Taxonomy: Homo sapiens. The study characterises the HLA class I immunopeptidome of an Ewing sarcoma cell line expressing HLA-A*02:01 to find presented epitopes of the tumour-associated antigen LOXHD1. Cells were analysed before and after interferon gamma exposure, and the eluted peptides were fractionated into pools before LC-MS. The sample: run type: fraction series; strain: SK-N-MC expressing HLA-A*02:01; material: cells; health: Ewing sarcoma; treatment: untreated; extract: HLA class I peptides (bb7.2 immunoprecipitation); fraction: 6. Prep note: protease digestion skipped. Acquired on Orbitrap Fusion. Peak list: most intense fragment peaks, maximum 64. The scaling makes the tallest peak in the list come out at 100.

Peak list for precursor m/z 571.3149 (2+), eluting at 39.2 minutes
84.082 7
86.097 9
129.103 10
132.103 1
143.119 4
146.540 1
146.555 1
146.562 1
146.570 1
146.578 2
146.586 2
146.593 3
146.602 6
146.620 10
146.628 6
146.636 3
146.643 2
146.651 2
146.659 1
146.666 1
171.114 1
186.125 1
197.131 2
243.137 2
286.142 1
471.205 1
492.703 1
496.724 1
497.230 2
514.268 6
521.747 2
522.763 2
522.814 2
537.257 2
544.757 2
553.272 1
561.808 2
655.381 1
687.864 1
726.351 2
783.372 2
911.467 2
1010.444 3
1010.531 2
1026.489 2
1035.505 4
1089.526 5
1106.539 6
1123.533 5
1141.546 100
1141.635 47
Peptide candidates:
  RLEDPDGKVL | 90%
PTMs: none
Chemical formula: C49H84N14O17
Calculated mass: 1140.6139 Da
Precursor error: +1.2 ppm
Intensity explained: 27%
Species: Homo sapiens
Neutral mass: 1140.615 Da
Fragment assignments: {"y1": 132.103, "b4": 514.268, "b6": 726.351, "b7": 783.372, "b8": 911.467, "b9": 1010.531, "precursor": 1141.635, "immonium K-NH3": 84.082, "immonium L/I": 86.097}